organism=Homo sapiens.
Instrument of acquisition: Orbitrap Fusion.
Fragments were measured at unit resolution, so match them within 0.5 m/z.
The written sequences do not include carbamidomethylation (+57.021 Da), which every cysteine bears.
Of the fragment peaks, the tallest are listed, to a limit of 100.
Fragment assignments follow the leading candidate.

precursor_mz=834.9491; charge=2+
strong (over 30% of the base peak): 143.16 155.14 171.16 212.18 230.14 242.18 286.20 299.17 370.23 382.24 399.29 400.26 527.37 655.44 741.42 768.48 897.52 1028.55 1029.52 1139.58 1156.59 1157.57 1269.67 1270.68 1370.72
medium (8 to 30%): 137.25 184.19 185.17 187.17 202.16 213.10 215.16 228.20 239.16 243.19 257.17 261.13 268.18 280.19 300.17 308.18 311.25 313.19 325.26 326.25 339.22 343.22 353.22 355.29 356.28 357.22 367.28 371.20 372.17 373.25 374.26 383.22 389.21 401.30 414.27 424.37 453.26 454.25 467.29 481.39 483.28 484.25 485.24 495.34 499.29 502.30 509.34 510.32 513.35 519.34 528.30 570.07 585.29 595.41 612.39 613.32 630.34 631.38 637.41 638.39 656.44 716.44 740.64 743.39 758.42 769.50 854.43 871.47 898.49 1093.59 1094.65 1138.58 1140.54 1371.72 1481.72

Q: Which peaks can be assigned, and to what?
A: 155.14 (y1+ +K(+8)); 286.20 (y2+ +M); 399.29 (y3+ +I); 527.37 (y4+ +Q); 655.44 (y5+ +Q); 768.48 (y6+ +L); 897.52 (y7+ +E); 1028.55 (y8+ +M); 1156.59 (y9+ +Q); 1269.67 (y10+ +L); 1370.72 (y11+ +T); 171.16 (b2+ +AV); 299.17 (b3+ +Q); 400.26 (b4+ +T); 513.35 (b5+ +L); 268.18 (y2-H2O+); 509.34 (y4-H2O+); 510.32 (y4-NH3+); 637.41 (y5-H2O+); 638.39 (y5-NH3+); 1138.58 (y9-H2O+); 382.24 (b4-H2O+); 495.34 (b5-H2O+); 143.16 (a2+); 485.24 (a5+); 613.32 (a6+); 401.30 (b4+ isotope); 528.30 (y4+ isotope); 656.44 (y5+ isotope); 769.50 (y6+ isotope); 898.49 (y7+ isotope); 1029.52 (y8+ isotope); 1157.57 (y9+ isotope); 1371.72 (y11+ isotope)

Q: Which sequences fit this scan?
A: AVQTLQMELQQIMK(+8)
Assignment confidence: high

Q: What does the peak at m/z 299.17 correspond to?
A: What appears at m/z 299.17 is b3+, namely the first 3 residues (AVQ), charge 1+.

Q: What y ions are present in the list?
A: y1, y2, y3, y4, y5, y6, y7, y8, y9, y10 and y11.

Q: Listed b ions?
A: b2, b3, b4 and b5.